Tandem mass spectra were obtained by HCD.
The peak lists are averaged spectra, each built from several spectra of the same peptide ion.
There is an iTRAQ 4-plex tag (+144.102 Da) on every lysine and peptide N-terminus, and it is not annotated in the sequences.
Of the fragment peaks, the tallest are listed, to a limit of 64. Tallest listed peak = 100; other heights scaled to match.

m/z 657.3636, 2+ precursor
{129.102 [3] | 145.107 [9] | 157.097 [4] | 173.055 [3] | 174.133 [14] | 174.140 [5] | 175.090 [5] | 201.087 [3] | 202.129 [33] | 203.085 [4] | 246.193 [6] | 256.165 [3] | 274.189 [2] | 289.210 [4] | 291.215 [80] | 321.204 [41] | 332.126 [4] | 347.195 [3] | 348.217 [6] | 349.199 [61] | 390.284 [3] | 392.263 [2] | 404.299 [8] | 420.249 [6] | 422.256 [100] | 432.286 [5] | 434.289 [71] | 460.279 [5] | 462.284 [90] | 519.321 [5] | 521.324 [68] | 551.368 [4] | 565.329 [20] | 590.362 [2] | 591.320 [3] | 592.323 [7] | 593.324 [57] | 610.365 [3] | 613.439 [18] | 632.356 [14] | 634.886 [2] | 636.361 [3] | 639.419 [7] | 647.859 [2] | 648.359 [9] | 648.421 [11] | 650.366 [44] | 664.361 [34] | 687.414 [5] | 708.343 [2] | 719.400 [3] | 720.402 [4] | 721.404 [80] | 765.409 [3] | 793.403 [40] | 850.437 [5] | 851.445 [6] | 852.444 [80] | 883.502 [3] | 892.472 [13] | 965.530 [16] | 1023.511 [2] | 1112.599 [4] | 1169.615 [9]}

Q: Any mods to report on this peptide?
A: The answer is no.

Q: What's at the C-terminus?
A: That is lysine (K).

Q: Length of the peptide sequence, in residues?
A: Number of residues: 9.

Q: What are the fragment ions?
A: 291.215 [y1 +K]; 422.256 [y2 +M]; 521.324 [y3 +V]; 650.366 [y4 +E]; 721.404 [y5 +A]; 852.444 [y6 +M]; 965.530 [y7 +I]; 1112.599 [y8 +F]; 202.129 [b1 +G]; 349.199 [b2 +F]; 462.284 [b3 +I]; 593.324 [b4 +M]; 664.361 [b5 +A]; 793.403 [b6 +E]; 892.472 [b7 +V]; 1023.511 [b8 +M]; 274.189 [y1-NH3]; 632.356 [y4-H2O]; 321.204 [a2]; 434.289 [a3]; 565.329 [a4]; 636.361 [a5]; 765.409 [a6]; 648.359 [precursor-H2O^2]; 175.090 [internal-MA-CO]; 201.087 [internal-AE]; 203.085 [internal-MA]; 332.126 [internal-MAE]; 145.107 [intact tag]

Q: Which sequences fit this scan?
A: GFIMAEVMK
Certainty: firm
Also possible: none in contention

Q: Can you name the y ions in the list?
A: y1, y2, y3, y4, y5, y6, y7 and y8.

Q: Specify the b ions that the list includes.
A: b1, b2, b3, b4, b5, b6, b7 and b8.